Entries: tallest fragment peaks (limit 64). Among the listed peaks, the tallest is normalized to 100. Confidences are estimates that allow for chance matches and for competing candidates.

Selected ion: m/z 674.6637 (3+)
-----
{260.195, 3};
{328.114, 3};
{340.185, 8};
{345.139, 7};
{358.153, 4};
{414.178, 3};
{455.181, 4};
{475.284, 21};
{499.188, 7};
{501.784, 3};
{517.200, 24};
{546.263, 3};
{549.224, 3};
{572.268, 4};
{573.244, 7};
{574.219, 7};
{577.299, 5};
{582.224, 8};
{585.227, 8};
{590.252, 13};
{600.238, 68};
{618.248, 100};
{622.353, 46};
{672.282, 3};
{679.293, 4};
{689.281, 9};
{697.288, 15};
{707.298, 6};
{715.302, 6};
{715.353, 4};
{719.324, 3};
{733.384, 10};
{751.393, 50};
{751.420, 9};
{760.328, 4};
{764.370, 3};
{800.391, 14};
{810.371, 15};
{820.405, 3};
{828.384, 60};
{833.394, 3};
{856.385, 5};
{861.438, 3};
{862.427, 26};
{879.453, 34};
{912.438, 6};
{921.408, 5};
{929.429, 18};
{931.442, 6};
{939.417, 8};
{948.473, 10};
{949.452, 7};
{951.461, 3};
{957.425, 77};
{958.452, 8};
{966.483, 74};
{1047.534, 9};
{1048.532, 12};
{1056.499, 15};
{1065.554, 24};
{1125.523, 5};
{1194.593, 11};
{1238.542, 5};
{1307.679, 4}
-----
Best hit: HTYDTPLEVSQEFGSAIK
Assignment confidence: 0.99
Mods: none; Elemental formula: C90H136N22O31; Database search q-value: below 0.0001; Neutral mass: 2020.969 Da; Stretches of unproven order: H1-D4, G14-A16, I17-K18
Explained peaks:
- 260.20: y2
- 340.19: int. PLE
- 345.14: int. SQE
- 358.15: b6(2+)
- 475.28: y5
- 499.19: b4-18
- 517.20: b4
- 572.27: b10(2+)
- 590.25: a5
- 600.24: b5-18
- 618.25: b5
- 622.35: y6
- 697.29: b6-18
- 715.30: b6
- 733.38: y7-18
- 751.39: y7
- 800.39: a7
- 810.37: b7-18
- 828.38: b7
- 861.44: y8-18
- 862.43: y8-17
- 879.45: y8
- 929.43: b17-18(2+)
- 939.42: b8-18
- 948.47: y9-18
- 949.45: y9-17
- 957.43: b8
- 966.48: y9
- 1047.53: y10-18
- 1048.53: y10-17
- 1056.50: b9
- 1065.55: y10
- 1125.52: b10-18
- 1194.59: y11
- 1307.68: y12

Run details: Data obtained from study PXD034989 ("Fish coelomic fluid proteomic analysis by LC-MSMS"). Cleaved with trypsin. MS instrument: timsTOF Pro.